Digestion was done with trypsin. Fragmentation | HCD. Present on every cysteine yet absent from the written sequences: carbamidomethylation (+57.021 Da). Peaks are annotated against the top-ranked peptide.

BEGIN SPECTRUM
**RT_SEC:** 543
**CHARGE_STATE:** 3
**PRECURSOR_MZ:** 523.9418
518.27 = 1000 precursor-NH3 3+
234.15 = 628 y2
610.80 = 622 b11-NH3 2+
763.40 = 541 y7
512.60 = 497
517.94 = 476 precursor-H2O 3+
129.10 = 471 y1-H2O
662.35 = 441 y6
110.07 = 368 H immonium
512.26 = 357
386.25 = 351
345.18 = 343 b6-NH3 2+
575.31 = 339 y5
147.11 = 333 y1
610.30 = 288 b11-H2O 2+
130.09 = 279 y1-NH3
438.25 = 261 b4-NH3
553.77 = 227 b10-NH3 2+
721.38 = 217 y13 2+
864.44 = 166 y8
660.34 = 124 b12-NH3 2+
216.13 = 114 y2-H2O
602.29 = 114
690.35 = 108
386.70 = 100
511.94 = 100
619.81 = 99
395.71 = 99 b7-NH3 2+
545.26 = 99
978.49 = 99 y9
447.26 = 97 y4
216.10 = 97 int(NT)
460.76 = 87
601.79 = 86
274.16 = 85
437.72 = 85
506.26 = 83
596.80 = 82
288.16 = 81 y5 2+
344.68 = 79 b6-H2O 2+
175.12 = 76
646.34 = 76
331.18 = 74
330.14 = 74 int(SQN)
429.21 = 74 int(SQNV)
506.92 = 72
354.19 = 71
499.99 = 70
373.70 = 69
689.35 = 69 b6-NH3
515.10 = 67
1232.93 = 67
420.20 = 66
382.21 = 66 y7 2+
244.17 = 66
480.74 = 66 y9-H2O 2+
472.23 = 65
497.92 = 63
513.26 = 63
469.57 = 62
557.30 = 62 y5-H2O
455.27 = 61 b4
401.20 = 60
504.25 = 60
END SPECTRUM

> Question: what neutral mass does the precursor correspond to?
Mass (neutral) 1568.804 Da, computed as (m/z − 1.00728) × 3.

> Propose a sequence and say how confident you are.
1. QGLRHNTTSQNVSK - 99%

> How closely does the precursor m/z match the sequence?
By calculation the m/z is 523.9412, which means an error of +1.1 ppm.

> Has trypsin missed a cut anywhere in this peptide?
The missed-cleavage count is 1, with no cut after R4.

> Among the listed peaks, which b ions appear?
b4.